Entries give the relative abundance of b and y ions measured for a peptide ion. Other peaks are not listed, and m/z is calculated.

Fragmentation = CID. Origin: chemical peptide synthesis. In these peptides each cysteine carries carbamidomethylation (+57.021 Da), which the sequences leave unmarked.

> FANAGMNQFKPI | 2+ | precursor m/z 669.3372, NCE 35
<peak mz="219.113" i="1"/> b2,
<peak mz="229.155" i="54"/> y2,
<peak mz="333.156" i="5"/> b3,
<peak mz="357.250" i="14"/> y3,
<peak mz="404.193" i="7"/> b4,
<peak mz="439.234" i="1"/> y7++,
<peak mz="461.214" i="1"/> b5,
<peak mz="503.263" i="1"/> y9++,
<peak mz="504.318" i="9"/> y4,
<peak mz="555.263" i="2"/> b10++,
<peak mz="560.284" i="12"/> y10++,
<peak mz="592.255" i="4"/> b6,
<peak mz="603.790" i="11"/> b11++,
<peak mz="632.377" i="5"/> y5,
<peak mz="706.298" i="2"/> b7,
<peak mz="746.420" i="12"/> y6,
<peak mz="834.356" i="5"/> b8,
<peak mz="877.460" i="5"/> y7,
<peak mz="934.482" i="21"/> y8,
<peak mz="981.425" i="15"/> b9,
<peak mz="1005.519" i="7"/> y9,
<peak mz="1109.520" i="100"/> b10,
<peak mz="1119.562" i="4"/> y10,
<peak mz="1190.599" i="1"/> y11,
<peak mz="1206.572" i="1"/> b11

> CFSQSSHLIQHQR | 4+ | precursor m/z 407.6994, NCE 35
<peak mz="147.417" i="5"/> y3+++,
<peak mz="152.092" i="1"/> y2++,
<peak mz="175.119" i="5"/> y1,
<peak mz="190.103" i="1"/> y4+++,
<peak mz="220.622" i="7"/> y3++,
<peak mz="284.651" i="2"/> y4++,
<peak mz="303.178" i="14"/> y2,
<peak mz="308.106" i="10"/> b2,
<peak mz="311.179" i="15"/> y7+++,
<peak mz="340.190" i="9"/> y8+++,
<peak mz="341.193" i="9"/> y5++,
<peak mz="369.200" i="27"/> y9+++,
<peak mz="395.138" i="44"/> b3,
<peak mz="397.735" i="14"/> y6++,
<peak mz="417.664" i="5"/> b7++,
<peak mz="440.236" i="14"/> y3,
<peak mz="440.897" i="100"/> y11+++,
<peak mz="442.540" i="8"/> b11+++,
<peak mz="466.265" i="29"/> y7++,
<peak mz="474.206" i="6"/> b8++,
<peak mz="485.226" i="7"/> b12+++,
<peak mz="489.920" i="28"/> y12+++,
<peak mz="509.781" i="17"/> y8++,
<peak mz="523.197" i="2"/> b4,
<peak mz="530.748" i="7"/> b9++,
<peak mz="553.297" i="44"/> y9++,
<peak mz="568.295" i="9"/> y4,
<peak mz="594.777" i="4"/> b10++,
<peak mz="610.229" i="2"/> b5,
<peak mz="617.326" i="17"/> y10++,
<peak mz="660.842" i="5"/> y11++,
<peak mz="663.306" i="1"/> b11++,
<peak mz="681.379" i="4"/> y5,
<peak mz="697.261" i="1"/> b6,
<peak mz="727.336" i="1"/> b12++,
<peak mz="734.376" i="1"/> y12++,
<peak mz="794.463" i="1"/> y6,
<peak mz="834.320" i="1"/> b7,
<peak mz="931.522" i="1"/> y7,
<peak mz="947.404" i="1"/> b8,
<peak mz="1060.488" i="1"/> b9

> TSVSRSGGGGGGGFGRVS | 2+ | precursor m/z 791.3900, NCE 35
<peak mz="288.155" i="1"/> b3,
<peak mz="361.219" i="1"/> y3,
<peak mz="375.187" i="1"/> b4,
<peak mz="395.196" i="1"/> b9++,
<peak mz="397.201" i="1"/> y9++,
<peak mz="418.241" i="4"/> y4,
<peak mz="452.218" i="1"/> b11++,
<peak mz="454.223" i="1"/> y11++,
<peak mz="509.239" i="1"/> b13++,
<peak mz="531.289" i="8"/> b5,
<peak mz="565.309" i="3"/> y5,
<peak mz="582.773" i="2"/> b14++,
<peak mz="604.300" i="5"/> y14++,
<peak mz="611.284" i="2"/> b15++,
<peak mz="618.321" i="4"/> b6,
<peak mz="622.331" i="4"/> y6,
<peak mz="647.816" i="4"/> y15++,
<peak mz="675.342" i="17"/> b7,
<peak mz="679.352" i="5"/> y7,
<peak mz="689.335" i="100"/> b16++,
<peak mz="697.350" i="7"/> y16++,
<peak mz="732.363" i="10"/> b8,
<peak mz="736.374" i="6"/> y8,
<peak mz="738.869" i="32"/> b17++,
<peak mz="740.866" i="5"/> y17++,
<peak mz="793.395" i="1"/> y9,
<peak mz="846.406" i="4"/> b10,
<peak mz="850.417" i="7"/> y10,
<peak mz="903.428" i="4"/> b11,
<peak mz="907.438" i="7"/> y11,
<peak mz="960.449" i="5"/> b12,
<peak mz="964.460" i="16"/> y12,
<peak mz="1017.471" i="7"/> b13,
<peak mz="1051.492" i="33"/> y13,
<peak mz="1164.539" i="6"/> b14,
<peak mz="1207.593" i="1"/> y14,
<peak mz="1221.561" i="3"/> b15,
<peak mz="1294.625" i="1"/> y15,
<peak mz="1377.662" i="1"/> b16

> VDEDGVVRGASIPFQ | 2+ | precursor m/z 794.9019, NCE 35
<peak mz="294.145" i="2"/> y2,
<peak mz="391.198" i="55"/> y3,
<peak mz="459.172" i="1"/> b4,
<peak mz="504.282" i="2"/> y4,
<peak mz="591.314" i="1"/> y5,
<peak mz="599.807" i="1"/> b12++,
<peak mz="615.262" i="1"/> b6,
<peak mz="623.333" i="1"/> y12++,
<peak mz="648.333" i="1"/> b13++,
<peak mz="687.854" i="1"/> y13++,
<peak mz="714.330" i="2"/> b7,
<peak mz="719.372" i="3"/> y7,
<peak mz="721.867" i="4"/> b14++,
<peak mz="870.432" i="2"/> b8,
<peak mz="875.473" i="2"/> y8,
<peak mz="974.542" i="2"/> y9,
<peak mz="998.490" i="7"/> b10,
<peak mz="1073.610" i="1"/> y10,
<peak mz="1085.522" i="3"/> b11,
<peak mz="1130.632" i="1"/> y11,
<peak mz="1198.606" i="100"/> b12,
<peak mz="1442.727" i="3"/> b14

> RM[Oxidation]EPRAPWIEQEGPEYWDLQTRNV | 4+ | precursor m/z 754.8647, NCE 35
<peak mz="229.452" i="1"/> b5+++,
<peak mz="232.129" i="2"/> y2,
<peak mz="309.172" i="1"/> y5++,
<peak mz="347.508" i="1"/> b8+++,
<peak mz="365.714" i="1"/> y6++,
<peak mz="379.192" i="1"/> b6++,
<peak mz="385.203" i="1"/> b9+++,
<peak mz="388.230" i="5"/> y3,
<peak mz="423.227" i="1"/> y7++,
<peak mz="428.217" i="1"/> b10+++,
<peak mz="433.186" i="2"/> b3,
<peak mz="489.278" i="15"/> y4,
<peak mz="513.917" i="1"/> b12+++,
<peak mz="516.267" i="1"/> y8++,
<peak mz="520.758" i="2"/> b8++,
<peak mz="530.239" i="1"/> b4,
<peak mz="532.924" i="2"/> b13+++,
<peak mz="565.275" i="1"/> b14+++,
<peak mz="577.300" i="6"/> b9++,
<peak mz="597.799" i="2"/> y9++,
<peak mz="608.290" i="9"/> b15+++,
<peak mz="617.337" i="9"/> y5,
<peak mz="641.822" i="5"/> b10++,
<peak mz="662.320" i="1"/> y10++,
<peak mz="662.644" i="18"/> b16+++,
<peak mz="686.340" i="5"/> b5,
<peak mz="705.851" i="7"/> b11++,
<peak mz="710.846" i="3"/> y11++,
<peak mz="724.670" i="17"/> b17+++,
<peak mz="730.421" i="6"/> y6,
<peak mz="739.357" i="7"/> y12++,
<peak mz="757.377" i="1"/> b6,
<peak mz="763.013" i="3"/> b18+++,
<peak mz="770.372" i="12"/> b12++,
<peak mz="798.883" i="19"/> b13++,
<peak mz="800.707" i="17"/> b19+++,
<peak mz="803.878" i="1"/> y13++,
<peak mz="829.740" i="1"/> y20+++,
<peak mz="843.394" i="13"/> b20+++,
<peak mz="845.448" i="10"/> y7,
<peak mz="847.409" i="1"/> b14++,
<peak mz="854.430" i="1"/> b7,
<peak mz="867.908" i="1"/> y14++,
<peak mz="911.931" i="34"/> b15++,
<peak mz="929.110" i="100"/> b22+++,
<peak mz="932.429" i="1"/> y15++,
<peak mz="954.117" i="1"/> y23+++,
<peak mz="988.971" i="1"/> y16++,
<peak mz="993.462" i="39"/> b16++,
<peak mz="1031.527" i="4"/> y8,
<peak mz="1040.509" i="1"/> b8,
<peak mz="1082.011" i="1"/> y17++,
<peak mz="1086.502" i="7"/> b17++,
<peak mz="1130.537" i="1"/> y18++,
<peak mz="1144.016" i="19"/> b18++,
<peak mz="1153.594" i="1"/> b9,
<peak mz="1194.590" i="1"/> y9,
<peak mz="1200.557" i="1"/> b19++,
<peak mz="1264.587" i="1"/> b20++,
<peak mz="1323.633" i="1"/> y10,
<peak mz="1420.686" i="1"/> y11

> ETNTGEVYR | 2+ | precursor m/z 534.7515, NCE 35
<peak mz="175.119" i="16"/> y1,
<peak mz="231.098" i="3"/> b2,
<peak mz="312.161" i="1"/> y5++,
<peak mz="338.182" i="54"/> y2,
<peak mz="345.140" i="4"/> b3,
<peak mz="362.685" i="2"/> y6++,
<peak mz="419.706" i="13"/> y7++,
<peak mz="437.251" i="46"/> y3,
<peak mz="446.188" i="6"/> b4,
<peak mz="470.230" i="4"/> y8++,
<peak mz="503.210" i="34"/> b5,
<peak mz="566.293" i="16"/> y4,
<peak mz="623.315" i="100"/> y5,
<peak mz="632.252" i="4"/> b6,
<peak mz="724.362" i="17"/> y6,
<peak mz="731.321" i="2"/> b7,
<peak mz="838.405" i="10"/> y7,
<peak mz="894.384" i="9"/> b8

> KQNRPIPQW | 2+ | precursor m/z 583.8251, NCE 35
<peak mz="205.097" i="5"/> y1,
<peak mz="257.161" i="1"/> b2,
<peak mz="264.156" i="1"/> b4++,
<peak mz="312.682" i="1"/> b5++,
<peak mz="333.156" i="3"/> y2,
<peak mz="369.224" i="2"/> b6++,
<peak mz="371.204" i="3"/> b3,
<peak mz="417.751" i="6"/> b7++,
<peak mz="430.208" i="57"/> y3,
<peak mz="481.780" i="48"/> b8++,
<peak mz="519.778" i="4"/> y8++,
<peak mz="527.305" i="12"/> b4,
<peak mz="543.293" i="3"/> y4,
<peak mz="624.358" i="1"/> b5,
<peak mz="640.345" i="3"/> y5,
<peak mz="737.442" i="100"/> b6,
<peak mz="796.446" i="2"/> y6,
<peak mz="834.494" i="7"/> b7,
<peak mz="910.489" i="12"/> y7,
<peak mz="962.553" i="8"/> b8,
<peak mz="1038.548" i="16"/> y8

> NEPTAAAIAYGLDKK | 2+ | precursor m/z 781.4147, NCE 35
<peak mz="244.093" i="1"/> b2,
<peak mz="275.208" i="4"/> y2,
<peak mz="341.146" i="2"/> b3,
<peak mz="390.235" i="1"/> y3,
<peak mz="442.193" i="1"/> b4,
<peak mz="454.266" i="1"/> y8++,
<peak mz="489.785" i="1"/> y9++,
<peak mz="503.319" i="1"/> y4,
<peak mz="513.230" i="1"/> b5,
<peak mz="525.303" i="2"/> y10++,
<peak mz="560.340" i="6"/> y5,
<peak mz="560.822" i="6"/> y11++,
<peak mz="584.267" i="2"/> b6,
<peak mz="611.346" i="1"/> y12++,
<peak mz="655.305" i="3"/> b7,
<peak mz="659.872" i="100"/> y13++,
<peak mz="723.404" i="7"/> y6,
<peak mz="724.393" i="5"/> y14++,
<peak mz="768.389" i="4"/> b8,
<peak mz="794.441" i="10"/> y7,
<peak mz="839.426" i="2"/> b9,
<peak mz="907.525" i="10"/> y8,
<peak mz="978.562" i="11"/> y9,
<peak mz="1002.489" i="2"/> b10,
<peak mz="1049.599" i="10"/> y10,
<peak mz="1059.510" i="1"/> b11,
<peak mz="1120.636" i="5"/> y11,
<peak mz="1172.595" i="2"/> b12,
<peak mz="1221.684" i="2"/> y12,
<peak mz="1287.622" i="4"/> b13,
<peak mz="1318.737" i="14"/> y13,
<peak mz="1415.717" i="2"/> b14

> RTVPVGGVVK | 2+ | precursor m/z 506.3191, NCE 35
<peak mz="147.113" i="8"/> y1,
<peak mz="230.150" i="1"/> y5++,
<peak mz="246.181" i="30"/> y2,
<peak mz="258.156" i="9"/> b2,
<peak mz="277.176" i="2"/> b5++,
<peak mz="305.687" i="4"/> b6++,
<peak mz="328.211" i="1"/> y7++,
<peak mz="334.198" i="8"/> b7++,
<peak mz="345.250" i="2"/> y3,
<peak mz="357.224" i="14"/> b3,
<peak mz="377.745" i="2"/> y8++,
<peak mz="383.732" i="10"/> b8++,
<peak mz="402.271" i="5"/> y4,
<peak mz="428.269" i="1"/> y9++,
<peak mz="433.266" i="3"/> b9++,
<peak mz="454.277" i="3"/> b4,
<peak mz="459.293" i="10"/> y5,
<peak mz="553.346" i="15"/> b5,
<peak mz="558.361" i="3"/> y6,
<peak mz="610.367" i="6"/> b6,
<peak mz="655.414" i="13"/> y7,
<peak mz="667.389" i="34"/> b7,
<peak mz="754.482" i="4"/> y8,
<peak mz="766.457" i="100"/> b8,
<peak mz="855.530" i="5"/> y9,
<peak mz="865.525" i="82"/> b9

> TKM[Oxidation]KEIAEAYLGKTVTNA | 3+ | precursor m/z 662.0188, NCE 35
<peak mz="204.098" i="3"/> y2,
<peak mz="230.150" i="2"/> b2,
<peak mz="253.144" i="1"/> b4++,
<peak mz="305.146" i="8"/> y3,
<peak mz="317.665" i="1"/> b5++,
<peak mz="374.207" i="1"/> b6++,
<peak mz="377.185" i="2"/> b3,
<peak mz="402.235" i="2"/> y8++,
<peak mz="404.214" i="1"/> y4,
<peak mz="409.726" i="5"/> b7++,
<peak mz="474.247" i="10"/> b8++,
<peak mz="483.766" i="2"/> y9++,
<peak mz="505.262" i="3"/> y5,
<peak mz="505.280" i="3"/> b4,
<peak mz="509.766" i="34"/> b9++,
<peak mz="519.285" i="1"/> y10++,
<peak mz="591.297" i="78"/> b10++,
<peak mz="619.325" i="2"/> y12++,
<peak mz="633.357" i="34"/> y6,
<peak mz="634.323" i="24"/> b5,
<peak mz="647.839" i="87"/> b11++,
<peak mz="676.350" i="12"/> b12++,
<peak mz="690.378" i="100"/> y7,
<peak mz="740.388" i="13"/> y14++,
<peak mz="740.397" i="13"/> b13++,
<peak mz="747.407" i="7"/> b6,
<peak mz="790.921" i="10"/> b14++,
<peak mz="803.462" i="42"/> y8,
<peak mz="804.436" i="16"/> y15++,
<peak mz="818.444" i="9"/> b7,
<peak mz="840.455" i="82"/> b15++,
<peak mz="877.953" i="7"/> y16++,
<peak mz="890.979" i="80"/> b16++,
<peak mz="942.001" i="1"/> y17++,
<peak mz="947.487" i="12"/> b8,
<peak mz="948.001" i="12"/> b17++,
<peak mz="966.525" i="20"/> y9,
<peak mz="1018.524" i="6"/> b9,
<peak mz="1037.563" i="6"/> y10,
<peak mz="1166.605" i="1"/> y11,
<peak mz="1181.587" i="3"/> b10,
<peak mz="1237.642" i="1"/> y12,
<peak mz="1294.671" i="1"/> b11,
<peak mz="1350.726" i="1"/> y13,
<peak mz="1351.693" i="1"/> b12,
<peak mz="1479.769" i="1"/> y14,
<peak mz="1479.788" i="1"/> b13

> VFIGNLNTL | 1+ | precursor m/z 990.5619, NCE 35
<peak mz="347.193" i="1"/> y3,
<peak mz="360.228" i="1"/> b3,
<peak mz="417.250" i="1"/> b4,
<peak mz="460.277" i="1"/> y4,
<peak mz="531.293" i="4"/> b5,
<peak mz="574.320" i="2"/> y5,
<peak mz="631.341" i="5"/> y6,
<peak mz="644.377" i="12"/> b6,
<peak mz="744.425" i="86"/> y7,
<peak mz="758.420" i="11"/> b7,
<peak mz="859.467" i="100"/> b8,
<peak mz="891.493" i="1"/> y8